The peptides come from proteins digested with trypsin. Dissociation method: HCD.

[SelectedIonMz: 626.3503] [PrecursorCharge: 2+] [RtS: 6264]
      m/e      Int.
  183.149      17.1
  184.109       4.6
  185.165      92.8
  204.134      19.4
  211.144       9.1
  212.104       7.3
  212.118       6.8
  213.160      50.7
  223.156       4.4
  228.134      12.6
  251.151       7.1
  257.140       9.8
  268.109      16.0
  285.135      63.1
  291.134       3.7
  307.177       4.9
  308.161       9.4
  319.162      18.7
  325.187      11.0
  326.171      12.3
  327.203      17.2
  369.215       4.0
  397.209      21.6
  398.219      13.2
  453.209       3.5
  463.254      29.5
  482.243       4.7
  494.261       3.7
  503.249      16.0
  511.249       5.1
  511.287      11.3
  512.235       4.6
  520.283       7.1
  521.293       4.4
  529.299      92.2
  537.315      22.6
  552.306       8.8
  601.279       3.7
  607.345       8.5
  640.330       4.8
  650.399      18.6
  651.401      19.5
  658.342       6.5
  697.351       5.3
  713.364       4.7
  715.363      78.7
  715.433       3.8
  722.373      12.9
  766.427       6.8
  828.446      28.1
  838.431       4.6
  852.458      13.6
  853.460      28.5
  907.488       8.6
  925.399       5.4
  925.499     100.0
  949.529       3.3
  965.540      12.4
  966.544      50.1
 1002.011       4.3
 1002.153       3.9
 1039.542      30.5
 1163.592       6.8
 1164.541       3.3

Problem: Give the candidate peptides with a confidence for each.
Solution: VINPLGEPIDGK
Conf.: confident
Not ruled out: n/a

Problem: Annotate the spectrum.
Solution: {"y(2)": 204.13, "y(3)": 319.16, "y(5)": 529.30, "y(6)": 658.34, "y(7)": 715.36, "y(8)": 828.45, "y(9)": 925.50, "y(9)++": 463.25, "y(10)": 1039.54, "b(2)": 213.16, "b(3)": 327.20, "y(5)-H2O": 511.29, "y(6)-H2O": 640.33, "y(7)-H2O": 697.35, "y(9)-H2O": 907.49, "a(2)": 185.17, "int. PL-CO": 183.15, "int. NP-CO": 184.11, "int. PL": 211.14, "int. NP": 212.10, "int. IN": 228.13, "int. INP": 325.19, "int. PID": 326.17, "int. PLGE": 397.21, "int. PLGEP": 494.26, "int. PLGEPI": 607.35}

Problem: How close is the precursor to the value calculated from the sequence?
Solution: -0.8 ppm, based on a calculated m/z of 626.3508.